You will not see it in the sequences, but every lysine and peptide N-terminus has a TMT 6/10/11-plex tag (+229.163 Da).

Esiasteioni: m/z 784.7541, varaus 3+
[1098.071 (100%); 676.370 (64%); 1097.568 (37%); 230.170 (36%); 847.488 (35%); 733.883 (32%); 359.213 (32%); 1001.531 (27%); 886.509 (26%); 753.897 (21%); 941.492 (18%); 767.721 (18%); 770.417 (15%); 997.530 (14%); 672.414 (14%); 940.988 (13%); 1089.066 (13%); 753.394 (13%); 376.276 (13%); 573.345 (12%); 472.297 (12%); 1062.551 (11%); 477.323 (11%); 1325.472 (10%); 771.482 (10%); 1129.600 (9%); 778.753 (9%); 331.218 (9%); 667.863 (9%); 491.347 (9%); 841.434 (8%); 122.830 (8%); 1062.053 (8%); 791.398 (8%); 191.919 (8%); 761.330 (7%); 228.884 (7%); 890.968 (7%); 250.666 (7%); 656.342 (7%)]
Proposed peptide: ELTVVDDQYGRPSWTK - probable, 90%
Elemental formula: C100[13C]8H168N24[15N]2O32; Theoretical neutral mass: 2351.2527 Da; Intensity explained: 62%; Cleavages seen: 11 of 15; Measured neutral mass: 2351.240 Da; Order taken from the database: Y9-R11, P12-W14
Interpreted peaks: [(376.28, "y1"), (477.32, "y2"), (847.49, "y5"), (676.37, "y9^2"), (733.88, "y10^2"), (791.40, "y11^2"), (940.99, "y14^2"), (997.53, "y15^2"), (359.21, "b1"), (472.30, "b2"), (573.35, "b3"), (672.41, "b4"), (771.48, "b5"), (886.51, "b6"), (1001.53, "b7"), (1129.60, "b8"), (753.39, "b11^2"), (667.86, "y9-NH3^2"), (331.22, "a1"), (778.75, "precursor-H2O^3"), (230.17, "tag ion"), (753.90, "b11^2 isotope"), (941.49, "y14^2 isotope")]

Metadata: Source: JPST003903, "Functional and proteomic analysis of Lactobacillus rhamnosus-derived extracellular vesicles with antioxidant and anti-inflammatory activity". The sample is from Lacticaseibacillus rhamnosus. Recorded for this sample: strain: BS-Pro-8 (KCTC 15876BP); material: bacterial vesicles (extracellular vesicles and cell-derived vesicles, pooled); method: TMT 6-plex, nano-LC C18, Orbitrap Exploris 480; tmt channels: extracellular vesicles and cell-derived vesicles. Peptides were produced with trypsin as the protease. Spectra were acquired by HCD fragmentation.